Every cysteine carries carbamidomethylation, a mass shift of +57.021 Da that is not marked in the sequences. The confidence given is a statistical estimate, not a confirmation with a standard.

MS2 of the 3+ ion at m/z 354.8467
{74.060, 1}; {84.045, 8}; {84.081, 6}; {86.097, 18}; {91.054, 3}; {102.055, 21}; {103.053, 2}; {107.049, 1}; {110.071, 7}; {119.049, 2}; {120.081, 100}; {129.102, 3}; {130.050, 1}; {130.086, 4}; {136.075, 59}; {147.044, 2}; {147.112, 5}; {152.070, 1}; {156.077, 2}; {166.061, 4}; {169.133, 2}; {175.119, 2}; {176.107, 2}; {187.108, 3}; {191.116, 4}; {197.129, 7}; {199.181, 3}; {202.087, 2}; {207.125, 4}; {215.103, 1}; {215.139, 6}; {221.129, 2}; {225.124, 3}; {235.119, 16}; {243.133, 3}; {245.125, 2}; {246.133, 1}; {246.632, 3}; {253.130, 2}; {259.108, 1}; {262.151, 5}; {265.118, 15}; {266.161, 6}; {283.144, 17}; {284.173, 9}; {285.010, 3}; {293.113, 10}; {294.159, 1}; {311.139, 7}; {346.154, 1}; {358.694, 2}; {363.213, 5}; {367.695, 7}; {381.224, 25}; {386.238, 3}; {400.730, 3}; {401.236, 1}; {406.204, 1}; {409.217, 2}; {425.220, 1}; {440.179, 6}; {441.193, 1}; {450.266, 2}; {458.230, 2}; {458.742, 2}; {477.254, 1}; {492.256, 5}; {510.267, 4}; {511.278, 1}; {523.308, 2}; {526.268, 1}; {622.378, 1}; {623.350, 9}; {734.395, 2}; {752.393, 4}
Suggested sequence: FYELEPHK, probability 0.99
Formula: C51H71N11O14
Precursor mass error: +0.1 ppm
Matched intensity: 82%
Bonds covered: 7 of 7
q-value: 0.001
Cleavage: one end was not made by the enzyme
Residues the ladder does not order: none
Peak labels:
y1^2	74.060
E-18 immonium	84.045
K-17 immonium	84.081
L/I immonium	86.097
E immonium	102.055
H immonium	110.071
F immonium	120.081
y1-18	129.102
y1-17	130.086
Y immonium	136.075
y1	147.112
y3^2	191.116
internal PH-28	207.125
internal EL-28	215.139
internal EL-18	225.124
internal PH	235.119
internal EL	243.133
y4-18^2	246.632
internal YE-28	265.118
y2-18	266.161
a2	283.144
y2	284.173
internal YE	293.113
b2	311.139
y3-18	363.213
y6-18^2	367.695
y3	381.224
b3	440.179
y7^2	458.230
y4-18	492.256
y4	510.267
y5	623.350
y6	752.393

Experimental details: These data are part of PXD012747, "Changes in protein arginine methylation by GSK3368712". Sample: Homo sapiens. enzyme=trypsin. Fragmentation method: HCD.